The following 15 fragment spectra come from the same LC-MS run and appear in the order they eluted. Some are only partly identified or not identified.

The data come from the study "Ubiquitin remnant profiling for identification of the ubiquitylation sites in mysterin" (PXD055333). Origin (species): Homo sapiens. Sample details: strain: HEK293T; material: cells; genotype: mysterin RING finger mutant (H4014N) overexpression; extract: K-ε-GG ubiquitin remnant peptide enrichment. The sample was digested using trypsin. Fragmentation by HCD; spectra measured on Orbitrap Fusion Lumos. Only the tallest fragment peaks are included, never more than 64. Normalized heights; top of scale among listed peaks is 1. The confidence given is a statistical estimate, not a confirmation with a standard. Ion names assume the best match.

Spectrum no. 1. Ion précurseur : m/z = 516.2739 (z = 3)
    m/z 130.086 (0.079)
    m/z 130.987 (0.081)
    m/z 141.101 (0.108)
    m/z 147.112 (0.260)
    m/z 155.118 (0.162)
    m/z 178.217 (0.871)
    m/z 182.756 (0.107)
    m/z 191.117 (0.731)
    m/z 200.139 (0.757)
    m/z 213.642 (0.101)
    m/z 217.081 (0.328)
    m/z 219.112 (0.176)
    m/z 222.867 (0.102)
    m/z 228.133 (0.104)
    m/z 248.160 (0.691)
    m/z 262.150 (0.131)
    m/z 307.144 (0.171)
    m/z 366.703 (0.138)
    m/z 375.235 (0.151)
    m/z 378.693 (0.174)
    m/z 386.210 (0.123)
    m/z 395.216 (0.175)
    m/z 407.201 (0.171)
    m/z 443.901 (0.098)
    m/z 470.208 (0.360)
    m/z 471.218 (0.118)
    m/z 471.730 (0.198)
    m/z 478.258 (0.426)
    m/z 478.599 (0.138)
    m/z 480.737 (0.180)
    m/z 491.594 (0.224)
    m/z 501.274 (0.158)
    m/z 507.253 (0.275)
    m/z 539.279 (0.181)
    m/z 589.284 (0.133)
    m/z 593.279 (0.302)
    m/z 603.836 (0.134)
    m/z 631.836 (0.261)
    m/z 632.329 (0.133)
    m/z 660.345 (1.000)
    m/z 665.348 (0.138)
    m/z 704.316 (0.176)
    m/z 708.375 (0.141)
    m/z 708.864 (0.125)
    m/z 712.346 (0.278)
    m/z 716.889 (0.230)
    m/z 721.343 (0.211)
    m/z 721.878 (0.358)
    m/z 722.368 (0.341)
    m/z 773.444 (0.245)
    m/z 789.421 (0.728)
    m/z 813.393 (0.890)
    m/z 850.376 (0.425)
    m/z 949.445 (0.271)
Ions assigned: 147.112 = y1, 248.160 = y2, 478.258 = y4, 593.279 = y5, 721.343 = y6, 850.376 = y7, 949.445 = y8, 539.279 = y9(2+), 660.345 = y10(2+), 716.889 = y11(2+), 228.133 = b2, 130.086 = y1-NH3, 704.316 = y6-NH3, 708.375 = y11-NH3(2+), 200.139 = a2
Suggested sequence: NLK[GG]KVEQDTETK, probability 0.85 / NLKK[GG]VEQDTETK, probability 0.15
Modified residues: a diglycine remnant of ubiquitin on K3
Protein's organism: Homo sapiens

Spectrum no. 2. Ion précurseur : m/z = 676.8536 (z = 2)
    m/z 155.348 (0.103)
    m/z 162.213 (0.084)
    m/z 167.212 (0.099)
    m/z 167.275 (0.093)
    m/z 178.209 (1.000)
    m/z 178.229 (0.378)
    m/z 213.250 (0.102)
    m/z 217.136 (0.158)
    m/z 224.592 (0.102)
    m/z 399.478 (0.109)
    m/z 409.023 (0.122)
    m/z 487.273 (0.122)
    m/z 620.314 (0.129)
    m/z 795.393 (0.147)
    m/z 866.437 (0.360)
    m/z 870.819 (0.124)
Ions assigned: 795.393 = y7, 866.437 = y8, 620.314 = y10(2+), 487.273 = b3, 217.136 = a2
Suggested sequence: IMK[GG]AQAYQTGK, probability 0.90
Modified residues: a diglycine remnant of ubiquitin on K3

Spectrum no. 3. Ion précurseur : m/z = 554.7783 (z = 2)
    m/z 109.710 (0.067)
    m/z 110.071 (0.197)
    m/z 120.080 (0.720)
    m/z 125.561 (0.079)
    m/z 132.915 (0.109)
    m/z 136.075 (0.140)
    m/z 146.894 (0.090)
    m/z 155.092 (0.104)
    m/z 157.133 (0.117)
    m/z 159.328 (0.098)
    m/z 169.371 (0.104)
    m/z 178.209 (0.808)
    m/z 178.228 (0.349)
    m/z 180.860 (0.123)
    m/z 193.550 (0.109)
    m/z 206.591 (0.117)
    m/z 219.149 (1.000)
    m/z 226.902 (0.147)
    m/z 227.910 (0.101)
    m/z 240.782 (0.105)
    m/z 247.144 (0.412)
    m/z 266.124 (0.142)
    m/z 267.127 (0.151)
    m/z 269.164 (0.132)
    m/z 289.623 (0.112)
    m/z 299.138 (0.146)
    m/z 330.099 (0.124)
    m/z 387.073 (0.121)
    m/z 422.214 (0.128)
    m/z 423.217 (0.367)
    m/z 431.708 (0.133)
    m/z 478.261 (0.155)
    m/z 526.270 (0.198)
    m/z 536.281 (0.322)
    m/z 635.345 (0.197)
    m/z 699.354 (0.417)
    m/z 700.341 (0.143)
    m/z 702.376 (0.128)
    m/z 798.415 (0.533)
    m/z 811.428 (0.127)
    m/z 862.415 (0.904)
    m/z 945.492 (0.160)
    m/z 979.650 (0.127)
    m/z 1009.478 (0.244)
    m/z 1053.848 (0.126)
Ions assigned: 536.281 = y3, 699.354 = y4, 862.415 = y5, 431.708 = y5(2+), 1009.478 = y6, 247.144 = b2, 635.345 = y4-CH4SO, 798.415 = y5-CH4SO, 219.149 = a2, 120.080 = Imm-F, 136.075 = Imm-Y
Suggested sequence: VFYYKM[Oxidation]K[GG], probability 0.85 / VFYYK[GG]M[Oxidation]K, probability 0.10
Modified residues: oxidation on M6 and a diglycine remnant of ubiquitin on K7
Protein's organism: Homo sapiens

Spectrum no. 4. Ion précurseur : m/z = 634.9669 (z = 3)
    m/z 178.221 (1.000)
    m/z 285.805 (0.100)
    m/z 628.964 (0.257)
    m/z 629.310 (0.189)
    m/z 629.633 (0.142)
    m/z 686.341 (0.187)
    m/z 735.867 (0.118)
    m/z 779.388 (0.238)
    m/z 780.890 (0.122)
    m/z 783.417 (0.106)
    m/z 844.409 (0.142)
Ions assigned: 783.417 = y5, 686.341 = y10(2+), 735.867 = y11(2+), 779.388 = y12(2+), 628.964 = precursor-H2O(3+)
Suggested sequence: ESESVDKVMDQK[GG]EHK, probability 0.70 / ESESVDK[GG]VMDQKEHK, probability 0.10 / ESESVDKVMDQKEHK[GG], probability 0.10
Protein's organism: Homo sapiens

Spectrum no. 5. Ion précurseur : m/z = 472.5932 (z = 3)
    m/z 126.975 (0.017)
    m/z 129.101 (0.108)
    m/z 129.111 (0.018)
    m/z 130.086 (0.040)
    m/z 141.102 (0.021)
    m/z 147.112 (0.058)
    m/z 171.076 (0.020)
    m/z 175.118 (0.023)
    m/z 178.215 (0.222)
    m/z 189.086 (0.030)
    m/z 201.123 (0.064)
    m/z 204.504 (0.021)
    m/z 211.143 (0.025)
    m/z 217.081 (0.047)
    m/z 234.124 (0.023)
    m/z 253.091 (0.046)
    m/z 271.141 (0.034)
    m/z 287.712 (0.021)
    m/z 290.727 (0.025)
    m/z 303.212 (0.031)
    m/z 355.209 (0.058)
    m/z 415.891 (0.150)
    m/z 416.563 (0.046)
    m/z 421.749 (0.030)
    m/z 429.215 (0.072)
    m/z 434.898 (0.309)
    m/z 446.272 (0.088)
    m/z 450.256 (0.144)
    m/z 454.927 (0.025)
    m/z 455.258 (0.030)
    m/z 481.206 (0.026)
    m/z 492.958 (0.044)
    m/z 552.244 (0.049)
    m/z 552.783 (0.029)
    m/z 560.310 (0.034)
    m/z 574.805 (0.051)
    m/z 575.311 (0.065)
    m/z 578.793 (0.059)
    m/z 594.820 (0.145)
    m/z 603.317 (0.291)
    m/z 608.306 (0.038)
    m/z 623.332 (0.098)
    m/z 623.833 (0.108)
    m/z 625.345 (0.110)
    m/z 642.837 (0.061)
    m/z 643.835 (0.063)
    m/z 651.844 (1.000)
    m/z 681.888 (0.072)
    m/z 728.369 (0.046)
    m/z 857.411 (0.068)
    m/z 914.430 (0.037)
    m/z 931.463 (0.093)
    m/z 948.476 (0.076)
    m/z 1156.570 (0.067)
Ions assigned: 147.112 = y1, 446.272 = y3, 575.311 = y4, 948.476 = y7, 552.783 = y8(2+), 603.317 = y9(2+), 651.844 = y10(2+), 434.898 = y10(3+), 211.143 = b2, 129.101 = y1-H2O, 130.086 = y1-NH3, 931.463 = y7-NH3, 642.837 = y10-H2O(2+), 355.209 = internal PTR, 728.369 = internal PTRPFE
Suggested sequence: IPTRPFEEGK[GG]K, probability 0.99
Modified residues: a diglycine remnant of ubiquitin on K10
Protein's organism: Homo sapiens

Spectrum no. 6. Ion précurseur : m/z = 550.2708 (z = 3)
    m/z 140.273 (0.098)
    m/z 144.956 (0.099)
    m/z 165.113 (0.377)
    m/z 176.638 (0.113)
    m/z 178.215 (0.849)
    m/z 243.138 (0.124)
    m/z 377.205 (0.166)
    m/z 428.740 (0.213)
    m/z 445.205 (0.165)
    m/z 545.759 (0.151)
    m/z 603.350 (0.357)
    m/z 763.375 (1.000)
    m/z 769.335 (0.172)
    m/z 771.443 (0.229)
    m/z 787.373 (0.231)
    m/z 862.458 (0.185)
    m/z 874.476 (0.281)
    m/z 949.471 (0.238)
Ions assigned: 603.350 = y6, 763.375 = y7, 862.458 = y8, 949.471 = y9, 787.373 = b7, 769.335 = b7-H2O, 445.205 = internal K[GG]DS
Suggested sequence: GTK[GG]DSPSVC[Carbamidomethyl]SNLAAK, probability 0.90
Modified residues: a diglycine remnant of ubiquitin on K3 and carbamidomethylation on C9
Protein's organism: Homo sapiens

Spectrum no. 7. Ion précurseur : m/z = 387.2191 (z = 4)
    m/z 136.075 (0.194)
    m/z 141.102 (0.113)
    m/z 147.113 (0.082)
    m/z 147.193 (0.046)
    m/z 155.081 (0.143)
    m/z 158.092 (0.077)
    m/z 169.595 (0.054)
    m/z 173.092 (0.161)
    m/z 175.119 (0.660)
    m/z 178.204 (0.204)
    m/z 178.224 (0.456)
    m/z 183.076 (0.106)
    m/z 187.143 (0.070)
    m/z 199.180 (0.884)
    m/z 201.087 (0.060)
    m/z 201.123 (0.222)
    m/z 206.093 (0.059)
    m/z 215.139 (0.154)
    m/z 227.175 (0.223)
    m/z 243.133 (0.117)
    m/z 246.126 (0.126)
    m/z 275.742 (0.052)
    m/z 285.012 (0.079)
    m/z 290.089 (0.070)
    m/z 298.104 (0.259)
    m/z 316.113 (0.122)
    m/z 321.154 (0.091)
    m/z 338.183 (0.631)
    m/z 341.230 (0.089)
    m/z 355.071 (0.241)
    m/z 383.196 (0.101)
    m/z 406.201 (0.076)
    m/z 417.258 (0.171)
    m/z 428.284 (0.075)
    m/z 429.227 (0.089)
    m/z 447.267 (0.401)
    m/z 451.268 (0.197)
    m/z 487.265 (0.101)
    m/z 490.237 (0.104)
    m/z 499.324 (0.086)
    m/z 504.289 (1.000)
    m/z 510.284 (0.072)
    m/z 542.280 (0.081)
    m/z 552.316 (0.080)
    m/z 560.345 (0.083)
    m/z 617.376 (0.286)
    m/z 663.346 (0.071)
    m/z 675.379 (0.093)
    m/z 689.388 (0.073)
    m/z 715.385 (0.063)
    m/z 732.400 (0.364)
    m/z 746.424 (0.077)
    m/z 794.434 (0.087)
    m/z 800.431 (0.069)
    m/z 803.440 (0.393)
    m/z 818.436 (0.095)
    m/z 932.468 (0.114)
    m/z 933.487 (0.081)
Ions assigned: 175.119 = y1, 338.183 = y2, 169.595 = y2(2+), 451.268 = y3, 552.316 = y4, 794.434 = y6, 487.265 = b3, 158.092 = y1-NH3, 321.154 = y2-NH3, 663.346 = y5-H2O, 510.284 = internal PFHK, 136.075 = Imm-Y
Suggested sequence: K[GG]PFHKIETLYR, probability 0.50 / KPFHK[GG]IETLYR, probability 0.45
Protein's organism: Homo sapiens

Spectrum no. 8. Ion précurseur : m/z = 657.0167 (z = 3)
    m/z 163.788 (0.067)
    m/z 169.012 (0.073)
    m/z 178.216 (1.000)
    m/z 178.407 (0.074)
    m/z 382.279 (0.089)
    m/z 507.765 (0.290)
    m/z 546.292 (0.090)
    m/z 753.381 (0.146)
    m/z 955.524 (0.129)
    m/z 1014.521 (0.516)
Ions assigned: 546.292 = y4, 1014.521 = y7, 507.765 = y7(2+), 955.524 = b10, 753.381 = b8-H2O
Suggested sequence: KAASQPTSLAPEK[GG]LREE, probability 0.60

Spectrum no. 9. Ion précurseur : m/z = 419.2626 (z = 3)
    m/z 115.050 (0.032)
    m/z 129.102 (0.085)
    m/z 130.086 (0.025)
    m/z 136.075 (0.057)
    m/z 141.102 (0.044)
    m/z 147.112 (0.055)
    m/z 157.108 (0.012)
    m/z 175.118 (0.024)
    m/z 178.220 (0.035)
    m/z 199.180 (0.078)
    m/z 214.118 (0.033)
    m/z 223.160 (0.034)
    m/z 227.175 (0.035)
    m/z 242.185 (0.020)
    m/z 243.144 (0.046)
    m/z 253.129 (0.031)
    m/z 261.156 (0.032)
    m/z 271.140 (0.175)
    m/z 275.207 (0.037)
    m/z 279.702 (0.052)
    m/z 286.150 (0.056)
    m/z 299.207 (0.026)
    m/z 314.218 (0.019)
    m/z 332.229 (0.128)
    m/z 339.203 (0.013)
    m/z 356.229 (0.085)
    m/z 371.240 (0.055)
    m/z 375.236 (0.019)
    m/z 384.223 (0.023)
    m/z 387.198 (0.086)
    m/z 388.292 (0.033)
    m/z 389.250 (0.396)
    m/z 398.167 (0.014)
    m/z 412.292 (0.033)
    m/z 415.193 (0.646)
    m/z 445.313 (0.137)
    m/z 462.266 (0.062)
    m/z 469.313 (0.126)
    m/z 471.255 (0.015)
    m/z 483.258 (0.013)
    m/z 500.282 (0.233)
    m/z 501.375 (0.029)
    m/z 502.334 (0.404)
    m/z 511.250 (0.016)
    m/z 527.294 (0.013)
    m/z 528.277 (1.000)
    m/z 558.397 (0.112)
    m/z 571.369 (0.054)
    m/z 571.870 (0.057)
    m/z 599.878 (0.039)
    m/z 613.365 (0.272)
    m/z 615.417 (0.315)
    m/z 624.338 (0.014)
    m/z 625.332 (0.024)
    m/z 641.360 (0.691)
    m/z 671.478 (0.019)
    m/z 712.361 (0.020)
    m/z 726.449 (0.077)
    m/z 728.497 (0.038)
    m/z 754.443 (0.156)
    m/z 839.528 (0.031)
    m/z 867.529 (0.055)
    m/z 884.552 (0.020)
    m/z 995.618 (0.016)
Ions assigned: 147.112 = y1, 389.250 = y2, 502.334 = y3, 615.417 = y4, 728.497 = y5, 286.150 = b2, 415.193 = b3, 528.277 = b4, 641.360 = b5, 754.443 = b6, 867.529 = b7, 129.102 = y1-H2O, 130.086 = y1-NH3, 371.240 = y2-H2O, 398.167 = b3-NH3, 511.250 = b4-NH3, 624.338 = b5-NH3, 387.198 = a3, 500.282 = a4, 613.365 = a5, 726.449 = a6, 839.528 = a7, 199.180 = internal LL-CO, 227.175 = internal LL, 356.229 = internal LK[GG], 469.313 = internal LLK[GG]
Suggested sequence: REELLLLK[GG]K, probability 0.99
Modified residues: a diglycine remnant of ubiquitin on K8
Protein's organism: Homo sapiens

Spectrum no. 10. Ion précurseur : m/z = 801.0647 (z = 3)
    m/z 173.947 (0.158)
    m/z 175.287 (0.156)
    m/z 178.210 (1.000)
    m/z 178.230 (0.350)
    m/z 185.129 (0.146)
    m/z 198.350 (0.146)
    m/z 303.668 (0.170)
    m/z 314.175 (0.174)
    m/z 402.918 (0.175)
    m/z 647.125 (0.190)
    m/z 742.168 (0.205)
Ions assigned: 185.129 = b2, 314.175 = b3
Suggested sequence: LAEVLVGEQQQC[Carbamidomethyl]QDAK[GG]SQQK, probability 0.55

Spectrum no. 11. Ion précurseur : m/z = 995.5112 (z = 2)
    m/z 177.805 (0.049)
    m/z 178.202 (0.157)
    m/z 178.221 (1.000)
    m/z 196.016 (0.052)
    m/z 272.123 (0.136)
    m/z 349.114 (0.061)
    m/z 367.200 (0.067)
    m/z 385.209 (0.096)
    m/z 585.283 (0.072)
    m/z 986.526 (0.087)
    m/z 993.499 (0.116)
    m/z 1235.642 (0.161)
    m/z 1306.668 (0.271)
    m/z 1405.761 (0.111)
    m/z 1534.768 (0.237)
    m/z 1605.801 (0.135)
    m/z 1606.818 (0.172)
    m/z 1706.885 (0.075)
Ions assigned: 1235.642 = y10, 1306.668 = y11, 1405.761 = y12, 1534.768 = y13, 1605.801 = y14, 272.123 = b3, 385.209 = b4, 585.283 = b6, 367.200 = b4-H2O, 986.526 = precursor-H2O(2+), 1606.818 = y14+i
Suggested sequence: EAALAEVADEK[GG]MLSGLTK, probability 0.85
Modified residues: a diglycine remnant of ubiquitin on K11
Protein's organism: Homo sapiens

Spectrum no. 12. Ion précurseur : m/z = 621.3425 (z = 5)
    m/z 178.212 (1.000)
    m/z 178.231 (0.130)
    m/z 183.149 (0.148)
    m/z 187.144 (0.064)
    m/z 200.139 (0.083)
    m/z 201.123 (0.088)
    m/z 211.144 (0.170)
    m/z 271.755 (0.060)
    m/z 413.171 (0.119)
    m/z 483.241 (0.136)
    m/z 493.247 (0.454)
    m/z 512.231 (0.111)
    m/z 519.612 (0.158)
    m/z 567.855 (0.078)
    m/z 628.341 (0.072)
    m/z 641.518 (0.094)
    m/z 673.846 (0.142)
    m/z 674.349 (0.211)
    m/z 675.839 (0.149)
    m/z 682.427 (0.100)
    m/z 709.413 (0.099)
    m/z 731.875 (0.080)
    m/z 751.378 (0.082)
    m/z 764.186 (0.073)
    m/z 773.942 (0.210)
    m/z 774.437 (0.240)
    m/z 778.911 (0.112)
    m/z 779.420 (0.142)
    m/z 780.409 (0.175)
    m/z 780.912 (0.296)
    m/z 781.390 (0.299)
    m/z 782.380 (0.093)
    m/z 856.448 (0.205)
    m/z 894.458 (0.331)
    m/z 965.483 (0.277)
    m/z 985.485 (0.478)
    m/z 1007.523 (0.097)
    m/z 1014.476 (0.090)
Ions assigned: 751.378 = y6, 985.485 = y8, 493.247 = y8(2+), 673.846 = y11(2+), 778.911 = y13(2+), 519.612 = y13(3+), 682.427 = b6, 567.855 = b9(2+), 709.413 = b12(2+), 674.349 = y11(2+)+i
Suggested sequence: KPFPLVK[GG]PLPGEEPLFTIPHTQEAFR, probability 0.70 / K[GG]PFPLVKPLPGEEPLFTIPHTQEAFR, probability 0.20
Protein's organism: Homo sapiens

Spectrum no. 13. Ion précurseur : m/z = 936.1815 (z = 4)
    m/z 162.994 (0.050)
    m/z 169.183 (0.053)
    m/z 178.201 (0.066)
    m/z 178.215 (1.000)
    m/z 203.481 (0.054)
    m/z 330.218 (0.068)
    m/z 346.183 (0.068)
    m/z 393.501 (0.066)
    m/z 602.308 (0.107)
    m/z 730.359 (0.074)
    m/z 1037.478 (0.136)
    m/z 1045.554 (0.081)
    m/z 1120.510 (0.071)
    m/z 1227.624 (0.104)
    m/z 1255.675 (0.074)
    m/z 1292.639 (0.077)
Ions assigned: 346.183 = y3, 602.308 = y6, 730.359 = y7, 1037.478 = y10
Suggested sequence: VSGQPQSVTASSDK[GG]AFEDWLNDDLGSYQGAQGNR, probability 0.60

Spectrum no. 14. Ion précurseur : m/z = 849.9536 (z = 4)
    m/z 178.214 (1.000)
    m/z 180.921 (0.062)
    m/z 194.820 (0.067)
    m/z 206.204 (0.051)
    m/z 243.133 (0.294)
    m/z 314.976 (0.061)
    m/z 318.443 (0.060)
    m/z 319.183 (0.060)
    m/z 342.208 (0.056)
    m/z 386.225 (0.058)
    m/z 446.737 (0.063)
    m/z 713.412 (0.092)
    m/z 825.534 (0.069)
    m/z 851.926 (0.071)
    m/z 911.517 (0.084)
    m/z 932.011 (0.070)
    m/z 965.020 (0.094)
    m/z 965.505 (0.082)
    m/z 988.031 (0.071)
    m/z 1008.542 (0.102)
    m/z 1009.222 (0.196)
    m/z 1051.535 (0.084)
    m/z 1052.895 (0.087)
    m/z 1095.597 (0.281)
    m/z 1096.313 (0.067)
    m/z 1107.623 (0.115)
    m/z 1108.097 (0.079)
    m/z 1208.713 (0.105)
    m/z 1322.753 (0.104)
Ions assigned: 713.412 = y6, 911.517 = y8, 1095.597 = y10, 1008.542 = y28(3+), 243.133 = b2, 1051.535 = b9-H2O
Suggested sequence: IEMPGEVK[GG]ADPAALMASLHLLPSPTPNLEIK, probability 0.60

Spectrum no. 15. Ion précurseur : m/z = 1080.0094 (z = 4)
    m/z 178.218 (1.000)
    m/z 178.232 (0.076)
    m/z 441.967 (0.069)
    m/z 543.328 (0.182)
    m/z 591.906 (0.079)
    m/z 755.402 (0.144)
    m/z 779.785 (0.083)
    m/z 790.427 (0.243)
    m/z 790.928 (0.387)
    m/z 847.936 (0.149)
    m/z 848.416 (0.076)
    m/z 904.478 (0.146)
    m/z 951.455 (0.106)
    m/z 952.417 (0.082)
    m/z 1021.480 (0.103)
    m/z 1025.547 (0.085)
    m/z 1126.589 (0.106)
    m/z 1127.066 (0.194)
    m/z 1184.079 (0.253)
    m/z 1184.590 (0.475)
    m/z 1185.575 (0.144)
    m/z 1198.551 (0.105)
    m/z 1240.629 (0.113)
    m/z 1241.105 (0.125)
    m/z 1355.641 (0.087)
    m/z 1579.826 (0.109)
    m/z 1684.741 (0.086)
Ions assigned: 543.328 = y5, 755.402 = y7, 1579.826 = y13, 790.427 = y13(2+), 847.936 = y14(2+), 904.478 = y15(2+), 1025.547 = y17(2+), 1126.589 = y19(2+), 1184.079 = y20(2+), 1240.629 = y21(2+), 790.928 = y13(2+)+i, 1184.590 = y20(2+)+i
Suggested sequence: LWTLSANDMEDDSMDLIDSDELLDPEDLKK[GG]PDPASLR, probability 0.45 / LWTLSANDMEDDSMDLIDSDELLDPEDLK[GG]KPDPASLR, probability 0.45
Protein's organism: Homo sapiens